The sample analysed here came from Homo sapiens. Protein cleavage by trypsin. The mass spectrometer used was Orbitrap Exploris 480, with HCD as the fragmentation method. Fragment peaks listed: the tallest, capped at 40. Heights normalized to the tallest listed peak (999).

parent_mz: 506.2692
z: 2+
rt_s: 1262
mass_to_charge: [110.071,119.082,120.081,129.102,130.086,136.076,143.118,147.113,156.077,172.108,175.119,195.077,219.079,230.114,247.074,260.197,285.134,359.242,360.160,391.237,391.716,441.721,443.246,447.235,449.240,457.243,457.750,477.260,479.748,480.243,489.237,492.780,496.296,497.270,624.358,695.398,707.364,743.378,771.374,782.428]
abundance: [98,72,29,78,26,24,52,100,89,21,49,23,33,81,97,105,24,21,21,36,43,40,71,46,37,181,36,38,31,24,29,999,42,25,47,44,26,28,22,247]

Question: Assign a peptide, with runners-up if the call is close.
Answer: {"TQSAQHALR": "99%"}

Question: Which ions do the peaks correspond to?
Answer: Imm-H 110.071, y1 175.119, b2 230.114, y3 359.242, y7^2 391.716, y8-NH3^2 447.235, y4 496.296, prec-H2O^2 497.270, y5 624.358, y6 695.398, y7 782.428

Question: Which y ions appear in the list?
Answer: y1, y3, y4, y5, y6 and y7.

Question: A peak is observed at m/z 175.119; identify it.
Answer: The ion y1 accounts for m/z 175.119: the last residue (R), charge 1+.